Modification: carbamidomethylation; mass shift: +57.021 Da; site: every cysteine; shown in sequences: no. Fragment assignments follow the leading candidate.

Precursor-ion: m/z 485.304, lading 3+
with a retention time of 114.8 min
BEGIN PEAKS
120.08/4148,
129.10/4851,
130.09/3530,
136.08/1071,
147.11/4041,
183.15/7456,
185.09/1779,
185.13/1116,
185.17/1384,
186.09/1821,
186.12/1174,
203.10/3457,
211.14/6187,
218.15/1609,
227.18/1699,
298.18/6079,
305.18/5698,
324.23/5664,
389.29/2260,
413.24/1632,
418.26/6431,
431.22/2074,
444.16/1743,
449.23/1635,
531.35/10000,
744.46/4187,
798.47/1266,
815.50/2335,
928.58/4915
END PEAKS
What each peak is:
| m/z | ion |
|---|---|
| 147.11 | y1 |
| 218.15 | y2 |
| 305.18 | y3 |
| 418.26 | y4 |
| 531.35 | y5 |
| 744.46 | y7 |
| 815.50 | y8 |
| 928.58 | y9 |
| 203.10 | b2 |
| 413.24 | b4 |
| 129.10 | y1-H2O |
| 130.09 | y1-NH3 |
| 798.47 | y8-NH3 |
| 185.09 | b2-H2O |
| 298.18 | b3-H2O |
| 183.15 | IP-CO internal |
| 185.13 | LA internal |
| 186.09 | AN internal |
| 211.14 | IP internal |
| 227.18 | IL internal |
| 324.23 | IPI internal |
Candidate sequences: {"TTIPILANVLLSAK": "high, 99%"}
Modified residues: none; Elemental formula: C67H120N16O19; Monoisotopic mass: 1452.8916 Da; Matched intensity: 85%; Cleavages seen: 10 of 13; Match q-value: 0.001

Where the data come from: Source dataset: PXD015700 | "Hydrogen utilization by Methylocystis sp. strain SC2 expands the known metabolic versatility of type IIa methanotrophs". The origin of the sample is Methylocystis hydrogenophila. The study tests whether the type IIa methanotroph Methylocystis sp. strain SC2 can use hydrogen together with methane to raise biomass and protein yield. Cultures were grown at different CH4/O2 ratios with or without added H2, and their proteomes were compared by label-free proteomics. Proteins were cut into peptides with trypsin. Acquisition was done on Q Exactive.